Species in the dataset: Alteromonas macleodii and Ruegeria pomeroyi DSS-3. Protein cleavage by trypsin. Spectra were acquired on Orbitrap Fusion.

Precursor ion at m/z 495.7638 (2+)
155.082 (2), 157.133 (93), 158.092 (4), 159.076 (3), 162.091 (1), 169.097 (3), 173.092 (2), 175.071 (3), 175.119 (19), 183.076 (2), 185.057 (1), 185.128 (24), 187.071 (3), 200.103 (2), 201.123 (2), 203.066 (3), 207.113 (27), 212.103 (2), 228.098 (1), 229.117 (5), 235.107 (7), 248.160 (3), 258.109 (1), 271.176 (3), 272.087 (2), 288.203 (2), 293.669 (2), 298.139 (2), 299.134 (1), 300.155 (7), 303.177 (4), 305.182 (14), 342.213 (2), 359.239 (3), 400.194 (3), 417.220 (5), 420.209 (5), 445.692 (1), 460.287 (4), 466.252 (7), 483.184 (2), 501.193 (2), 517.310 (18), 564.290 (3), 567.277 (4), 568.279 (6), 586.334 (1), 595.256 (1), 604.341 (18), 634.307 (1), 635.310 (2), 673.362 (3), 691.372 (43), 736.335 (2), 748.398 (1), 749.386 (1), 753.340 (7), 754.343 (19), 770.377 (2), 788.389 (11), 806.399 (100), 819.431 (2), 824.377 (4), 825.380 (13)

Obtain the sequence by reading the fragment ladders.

Taking the precursor at m/z 495.7638 with its charge of 2+, we get a neutral mass of 989.513 Da.

From a start of water plus a proton (19.018), the y ions read from the C-terminal end:
y1 175.119: +156.101 = R
y2 288.203: +113.084 = L/I
y3 359.239: +71.036 = A
y4 460.287: +101.048 = T
y5 517.310: +57.023 = G
y6 604.341: +87.031 = S
y7 691.372: +87.031 = S
y8 806.399: +115.027 = D
The whole peptide (MH+) lies 184.12 above the last y ion, matching a gap that could be A + L/I

b-ion series, N-terminus onward, starting at 1.007 (a proton):
b2 185.128: +184.121 = a gap that could be A + L/I
b3 300.155: +115.027 = D

Sequence with mass gaps: <184.121>DSSGTALR. Leu and Ile weigh the same, so both are written L.

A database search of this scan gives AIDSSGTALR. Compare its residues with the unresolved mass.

AI weighs 184.121, for the gap of 184.121.
Its calculated mass is 989.514 Da, and the precursor gives 989.513.

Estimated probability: 0.99
Annotated peaks: [(175.119, "y1 +R"), (288.203, "y2 +L"), (359.239, "y3 +A"), (460.287, "y4 +T"), (517.310, "y5 +G"), (604.341, "y6 +S"), (691.372, "y7 +S"), (806.399, "y8 +D"), (185.128, "b2 +AI"), (300.155, "b3 +D"), (158.092, "y1-NH3"), (271.176, "y2-NH3"), (342.213, "y3-NH3"), (586.334, "y6-H2O"), (293.669, "y6-H2O++"), (673.362, "y7-H2O"), (788.389, "y8-H2O"), (157.133, "a2"), (155.082, "int. TA-H2O"), (159.076, "int. GT"), (173.092, "int. TA"), (175.071, "int. SS"), (185.057, "int. DS-H2O"), (201.123, "int. ID-CO"), (203.066, "int. DS"), (229.117, "int. ID")]
Looks chimeric with: YAGEFDGTK (2+), giving b2 235.107, y2 248.160, y3 305.182, y4 420.209, y5 567.277, y7 753.340, y8 824.377